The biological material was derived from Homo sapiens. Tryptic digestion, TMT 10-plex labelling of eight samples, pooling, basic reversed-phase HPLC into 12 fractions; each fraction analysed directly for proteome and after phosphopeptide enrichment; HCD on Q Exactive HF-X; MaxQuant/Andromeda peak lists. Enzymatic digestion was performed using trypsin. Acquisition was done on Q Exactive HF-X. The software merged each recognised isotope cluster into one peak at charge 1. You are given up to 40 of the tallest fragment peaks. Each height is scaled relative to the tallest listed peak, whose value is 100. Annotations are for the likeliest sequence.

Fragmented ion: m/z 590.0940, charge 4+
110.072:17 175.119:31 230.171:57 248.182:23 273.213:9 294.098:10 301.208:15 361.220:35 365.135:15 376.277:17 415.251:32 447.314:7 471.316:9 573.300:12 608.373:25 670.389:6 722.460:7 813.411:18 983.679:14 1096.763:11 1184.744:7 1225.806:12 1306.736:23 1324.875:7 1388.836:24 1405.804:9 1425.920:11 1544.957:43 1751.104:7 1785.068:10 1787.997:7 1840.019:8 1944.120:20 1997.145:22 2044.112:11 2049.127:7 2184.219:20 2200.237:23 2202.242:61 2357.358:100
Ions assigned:
175.119	y1
230.171	intact tag
273.213	a1
301.208	b1
361.220	y3
415.251	b2
573.300	y5
813.411	b5
1544.957	y10
1785.068	b10
1997.145	b12
2357.358	precursor
ID: [+229.1629]-ANPWDGK[+229.1629]SLK[+229.1629]PDSVR (prob. 90%)
Modifications: a TMT 6/10/11-plex tag on the N-terminus, a TMT 6/10/11-plex tag on K7 and a TMT 6/10/11-plex tag on K10 | Theoretical neutral mass: 2356.3472 Da | Source protein: Aflatoxin B1 aldehyde reductase member 2 (AKR7A2, O43488) | Position in protein: 106-120 | Measured neutral mass: 2356.347 Da | Residues whose order the peaks leave open: P3-D5, G6-K10, P11-D12, S13-V14